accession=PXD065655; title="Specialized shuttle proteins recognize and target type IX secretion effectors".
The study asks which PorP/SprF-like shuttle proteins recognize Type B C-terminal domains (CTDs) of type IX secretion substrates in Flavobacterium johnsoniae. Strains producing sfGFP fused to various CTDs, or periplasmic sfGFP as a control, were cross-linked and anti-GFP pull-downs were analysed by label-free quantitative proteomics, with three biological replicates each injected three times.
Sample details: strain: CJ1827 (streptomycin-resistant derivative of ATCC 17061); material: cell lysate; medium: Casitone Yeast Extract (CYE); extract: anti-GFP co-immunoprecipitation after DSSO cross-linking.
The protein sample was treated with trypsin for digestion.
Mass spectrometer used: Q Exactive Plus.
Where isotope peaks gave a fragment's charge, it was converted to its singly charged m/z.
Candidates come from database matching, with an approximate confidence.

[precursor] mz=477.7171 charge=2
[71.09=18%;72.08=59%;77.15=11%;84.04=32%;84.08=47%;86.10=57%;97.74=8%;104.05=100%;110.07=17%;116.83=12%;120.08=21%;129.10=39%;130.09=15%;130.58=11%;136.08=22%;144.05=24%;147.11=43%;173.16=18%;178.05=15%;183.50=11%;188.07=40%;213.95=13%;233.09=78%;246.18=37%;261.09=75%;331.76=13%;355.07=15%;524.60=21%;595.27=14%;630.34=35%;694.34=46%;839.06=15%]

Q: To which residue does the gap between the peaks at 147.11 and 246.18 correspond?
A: Gap 99.07: valine (V), residue mass 99.07.

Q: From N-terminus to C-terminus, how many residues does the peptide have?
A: The peptide has 8 residues.

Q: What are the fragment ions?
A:
147.11,y1
246.18,y2
595.27,y5
694.34,y6
261.09,b2
129.10,y1-H2O
130.09,y1-NH3
630.34,y6-CH4SO
233.09,a2
72.08,imm(V)
84.04,imm(E-H2O)
84.08,imm(K-NH3)
104.05,imm(M)

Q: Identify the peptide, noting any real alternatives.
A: MEVSM(ox)DVK
Confidence: 99%

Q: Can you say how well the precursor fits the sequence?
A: Computed m/z 477.7172, giving -0.2 ppm error.

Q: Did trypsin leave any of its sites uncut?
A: None were missed.

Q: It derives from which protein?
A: Peptidase family M1 (SAMN05444388_101750, A0A1M5H924), residues 47 to 54 (other genes whose proteins hold it: 1).

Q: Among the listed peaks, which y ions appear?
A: y1, y2, y5 and y6.